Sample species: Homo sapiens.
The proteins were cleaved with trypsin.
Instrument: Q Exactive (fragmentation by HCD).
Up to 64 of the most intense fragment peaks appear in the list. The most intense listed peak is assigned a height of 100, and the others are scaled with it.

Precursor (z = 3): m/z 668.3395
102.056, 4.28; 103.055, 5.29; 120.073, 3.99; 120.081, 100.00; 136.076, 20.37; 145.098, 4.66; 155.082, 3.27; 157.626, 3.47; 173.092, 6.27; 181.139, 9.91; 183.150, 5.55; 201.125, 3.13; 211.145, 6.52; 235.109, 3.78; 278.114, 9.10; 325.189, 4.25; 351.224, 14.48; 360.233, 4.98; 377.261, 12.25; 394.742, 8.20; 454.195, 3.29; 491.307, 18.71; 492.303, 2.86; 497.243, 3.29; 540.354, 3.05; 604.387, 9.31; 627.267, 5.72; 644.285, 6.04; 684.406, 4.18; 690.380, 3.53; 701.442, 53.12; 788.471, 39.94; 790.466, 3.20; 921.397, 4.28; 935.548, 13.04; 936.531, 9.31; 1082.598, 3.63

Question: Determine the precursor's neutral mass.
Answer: 2001.997 Da, found by subtracting 1.00728 from the m/z and multiplying the difference by 3.

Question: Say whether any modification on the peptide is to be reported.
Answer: Yep: a heavy SILAC label on R17.

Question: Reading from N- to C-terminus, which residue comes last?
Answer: R (arginine).

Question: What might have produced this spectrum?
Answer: ATENDIYNFFSPLNPVR(+6)
Reliability: firm, 99%

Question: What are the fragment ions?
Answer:
y1: 181.14
y3: 377.26
y4: 491.31
y5: 604.39
y6: 701.44
y6^2+: 351.22
y7: 788.47
y7^2+: 394.74
y8: 935.55
y9: 1082.60
b2: 173.09
b6: 644.29
b8: 921.40
y3-NH3: 360.23
y6-NH3: 684.41
b2-H2O: 155.08
b6-NH3: 627.27
a2: 145.10
internal PL-CO: 183.15
internal PL: 211.15
internal FS: 235.11
internal YN: 278.11
internal PLN: 325.19
immonium E: 102.06
immonium F: 120.08
immonium Y: 136.08

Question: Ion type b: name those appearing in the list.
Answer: b2, b6 and b8.

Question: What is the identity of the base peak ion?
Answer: The signal at m/z 120.081 is annotated immonium F: the immonium ion of phenylalanine.